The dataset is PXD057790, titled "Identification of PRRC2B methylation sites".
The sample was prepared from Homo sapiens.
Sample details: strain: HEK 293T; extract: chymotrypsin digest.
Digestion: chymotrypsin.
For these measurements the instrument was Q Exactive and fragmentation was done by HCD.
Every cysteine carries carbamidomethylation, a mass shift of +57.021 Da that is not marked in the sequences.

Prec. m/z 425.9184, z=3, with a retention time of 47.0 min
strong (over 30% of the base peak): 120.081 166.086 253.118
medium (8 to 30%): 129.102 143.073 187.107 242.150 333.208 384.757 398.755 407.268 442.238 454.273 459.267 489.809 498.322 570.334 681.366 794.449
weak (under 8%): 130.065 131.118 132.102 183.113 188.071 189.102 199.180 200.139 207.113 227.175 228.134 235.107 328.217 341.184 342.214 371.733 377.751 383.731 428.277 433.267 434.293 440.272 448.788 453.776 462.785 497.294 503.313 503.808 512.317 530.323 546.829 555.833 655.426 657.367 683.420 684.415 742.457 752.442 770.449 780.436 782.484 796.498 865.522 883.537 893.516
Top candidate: RLGDKILQVSF (very strong)
Modified residues: none; Elemental formula: C58H98N16O16; Monoisotopic mass: 1274.7347 Da; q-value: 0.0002; Organism: Homo sapiens; Residues whose order the peaks leave open: R1-D4
Fragment annotation: F immonium (120.081) | y1 (166.086) | internal-VS (187.107) | internal-IL-CO (199.180) | internal-QV-CO (200.139) | internal-IL (227.175) | internal-QV (228.134) | y2-H2O (235.107) | internal-LQ (242.150) | y2 (253.118) | b6-H2O++ (333.208) | b6++ (342.214) | b7++ (398.755) | b4 (442.238) | b8-H2O++ (453.776) | b8-NH3++ (454.273) | b8++ (462.785) | b9-H2O++ (503.313) | b9-NH3++ (503.808) | b9++ (512.317) | b10-H2O++ (546.829) | b10++ (555.833) | b5 (570.334) | a6 (655.426) | b6 (683.420) | b7 (796.498)